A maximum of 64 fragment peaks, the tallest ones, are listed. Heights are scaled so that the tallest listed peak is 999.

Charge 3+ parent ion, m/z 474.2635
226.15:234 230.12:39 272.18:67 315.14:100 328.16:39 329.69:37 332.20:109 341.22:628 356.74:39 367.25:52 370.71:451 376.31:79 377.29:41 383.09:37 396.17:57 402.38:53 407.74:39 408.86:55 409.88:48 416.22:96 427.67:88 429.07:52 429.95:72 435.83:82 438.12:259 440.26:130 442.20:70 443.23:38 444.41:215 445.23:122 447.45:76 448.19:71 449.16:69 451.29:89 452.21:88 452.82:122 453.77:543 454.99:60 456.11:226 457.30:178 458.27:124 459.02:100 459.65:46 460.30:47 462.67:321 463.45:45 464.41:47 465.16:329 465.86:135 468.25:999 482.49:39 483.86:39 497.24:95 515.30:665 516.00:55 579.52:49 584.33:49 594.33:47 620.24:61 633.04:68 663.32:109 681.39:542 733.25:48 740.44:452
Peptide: [+229.1629]-EGVPQPSGPPAR
Reliability: near certain
Also possible: none
Modifications: a TMT 6/10/11-plex tag on the N-terminus; Molecular formula: C59[13C]4H102N17[15N]O19; Error: +1.0 ppm; From protein: DNA excision repair protein ERCC-1 (ERCC1, P07992); Residues: 8-19; Stretches of unproven order: E1-G2, P4-Q5, P9-R12
What each peak is: {"468.25": "precursor-H2O³⁺", "515.30": "b3", "341.22": "y7²⁺", "453.77": "y9²⁺", "681.39": "y7", "740.44": "b5", "370.71": "b5²⁺", "462.67": "b7²⁺", "440.26": "y4", "663.32": "y7-H2O", "332.20": "y7-H2O²⁺", "416.22": "b2", "497.24": "y5", "584.33": "y6", "594.33": "b4-H2O"}

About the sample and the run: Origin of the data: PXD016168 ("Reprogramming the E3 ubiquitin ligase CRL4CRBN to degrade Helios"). The origin of the sample is Homo sapiens. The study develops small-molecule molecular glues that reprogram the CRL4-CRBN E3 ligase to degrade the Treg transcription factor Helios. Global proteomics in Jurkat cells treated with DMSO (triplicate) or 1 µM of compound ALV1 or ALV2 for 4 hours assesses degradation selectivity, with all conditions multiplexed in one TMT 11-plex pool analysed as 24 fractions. Recorded for this sample: run type: fraction series; strain: Jurkat; material: cells; health: T-cell acute lymphoblastic leukemia cell line; time: 4 hours; tmt channels: vehicle (DMSO) x3, ALV1 1 µM, ALV2 1 µM; fraction: 1. Enzyme: trypsin. Tandem mass spectra were obtained on Orbitrap Fusion Lumos by means of CID fragmentation. Expect fragment mass errors of up to 0.5 m/z.